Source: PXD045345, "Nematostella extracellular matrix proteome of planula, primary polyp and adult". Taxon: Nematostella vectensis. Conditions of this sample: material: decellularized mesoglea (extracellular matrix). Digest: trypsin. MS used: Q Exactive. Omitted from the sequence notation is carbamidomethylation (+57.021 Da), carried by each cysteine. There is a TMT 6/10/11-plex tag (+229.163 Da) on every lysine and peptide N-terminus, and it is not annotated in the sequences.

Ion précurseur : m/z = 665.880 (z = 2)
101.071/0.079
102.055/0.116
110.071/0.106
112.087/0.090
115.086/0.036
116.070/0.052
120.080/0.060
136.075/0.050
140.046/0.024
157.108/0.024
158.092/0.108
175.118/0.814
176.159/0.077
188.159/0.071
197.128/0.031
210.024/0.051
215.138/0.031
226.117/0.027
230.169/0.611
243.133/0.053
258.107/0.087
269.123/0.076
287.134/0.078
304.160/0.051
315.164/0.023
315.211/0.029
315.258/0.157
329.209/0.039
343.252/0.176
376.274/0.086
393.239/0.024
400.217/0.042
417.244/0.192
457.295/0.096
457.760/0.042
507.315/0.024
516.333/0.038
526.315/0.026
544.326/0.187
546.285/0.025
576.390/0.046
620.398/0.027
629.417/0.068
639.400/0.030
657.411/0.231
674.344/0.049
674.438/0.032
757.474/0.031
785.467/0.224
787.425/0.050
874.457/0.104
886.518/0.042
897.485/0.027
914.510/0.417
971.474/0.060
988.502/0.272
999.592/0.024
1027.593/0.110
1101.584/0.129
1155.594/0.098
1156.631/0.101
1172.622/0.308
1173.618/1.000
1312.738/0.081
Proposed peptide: LNSLQELER, probability 0.99
Modifications: only the fixed ones | Formula: C54[13C]4H100N15[15N]O19 | Calculated mass: 1329.7455 Da | Backbone bonds with an ion: 8 of 8 | Neutral mass: 1329.745 Da
Fragment assignments: Imm-Q (101.07), Imm-E (102.06), Imm-R-NH3 (112.09), y1-H2O (157.11), y1-NH3 (158.09), y1 (175.12), internal EL-CO (215.14), cleaved tag (230.17), internal EL (243.13), internal QE (258.11), y2-NH3 (287.13), y2 (304.16), internal NSL (315.16), a1 (315.26), b1 (343.25), y3-NH3 (400.22), y3 (417.24), b2 (457.30), a3 (516.33), b3-H2O (526.32), b3 (544.33), y4 (546.29), a4 (629.42), b4-H2O (639.40), b4 (657.41), y5 (674.34), a5 (757.47), b5 (785.47), y6 (787.43), y7 (874.46), a6 (886.52), b6-NH3 (897.49), b6 (914.51), y8-NH3 (971.47), y8 (988.50), a7 (999.59), b7 (1027.59), b8 (1156.63)